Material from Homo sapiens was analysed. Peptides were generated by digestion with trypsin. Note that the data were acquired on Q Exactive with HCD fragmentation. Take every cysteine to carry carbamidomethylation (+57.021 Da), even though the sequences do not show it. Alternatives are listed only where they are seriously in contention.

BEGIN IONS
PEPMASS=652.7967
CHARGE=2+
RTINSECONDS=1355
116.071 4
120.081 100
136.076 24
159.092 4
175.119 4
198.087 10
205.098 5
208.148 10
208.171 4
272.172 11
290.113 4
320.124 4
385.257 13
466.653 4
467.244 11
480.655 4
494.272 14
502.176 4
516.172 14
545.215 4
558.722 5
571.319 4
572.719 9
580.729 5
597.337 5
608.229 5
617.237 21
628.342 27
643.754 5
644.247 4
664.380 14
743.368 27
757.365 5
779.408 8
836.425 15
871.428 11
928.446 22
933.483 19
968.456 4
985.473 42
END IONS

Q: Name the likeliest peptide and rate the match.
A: DGFGGQDGGELRP
Confidence in the match: firm

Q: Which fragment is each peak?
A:
116.07,y1
120.08,imm F
205.10,GF internal
272.17,y2
320.12,b3
385.26,y3
571.32,y5
628.34,y6
743.37,y7
871.43,y8
928.45,y9
985.47,y10